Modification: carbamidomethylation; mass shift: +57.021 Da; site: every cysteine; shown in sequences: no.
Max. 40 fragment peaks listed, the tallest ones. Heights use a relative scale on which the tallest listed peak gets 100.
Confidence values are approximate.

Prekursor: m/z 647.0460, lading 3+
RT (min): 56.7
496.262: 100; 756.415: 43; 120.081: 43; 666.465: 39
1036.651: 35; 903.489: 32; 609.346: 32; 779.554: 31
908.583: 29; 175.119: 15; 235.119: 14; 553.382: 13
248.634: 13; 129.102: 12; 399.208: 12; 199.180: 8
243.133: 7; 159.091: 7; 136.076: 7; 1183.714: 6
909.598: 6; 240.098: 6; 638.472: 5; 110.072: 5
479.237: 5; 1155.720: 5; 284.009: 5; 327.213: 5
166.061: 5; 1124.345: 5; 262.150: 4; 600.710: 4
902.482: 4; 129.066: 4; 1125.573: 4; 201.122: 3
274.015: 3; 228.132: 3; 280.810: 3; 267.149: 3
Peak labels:
175.119 → y1 +R
262.150 → y2 +S
399.208 → y3 +H
496.262 → y4 +P
248.634 → y4++
609.346 → y5 +L
756.415 → y6 +F
903.489 → y7 +F
327.213 → b2 +(ac)-KR
553.382 → b4 +IL
666.465 → b5 +L
779.554 → b6 +L
908.583 → b7 +E
1036.651 → b8 +Q
1183.714 → b9 +F
479.237 → y4-NH3
638.472 → a5
1155.720 → a9
235.119 → internal PH
243.133 → internal LE
110.072 → imm H
120.081 → imm F
Hits:
- (ac)-KRILLLEQFFLPHSR - 98%
Molecular formula: C92H147N25O21
Precursor mass error: -2.1 ppm
Intensity explained: 84%
Bond coverage: 12 of 14
Taxon: Homo sapiens
Neutral mass: 1938.116 Da
Residues the ladder does not order: K1-R2

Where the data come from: Organism(s): Homo sapiens. Digestion was done with trypsin. Precursor fragmentation: HCD.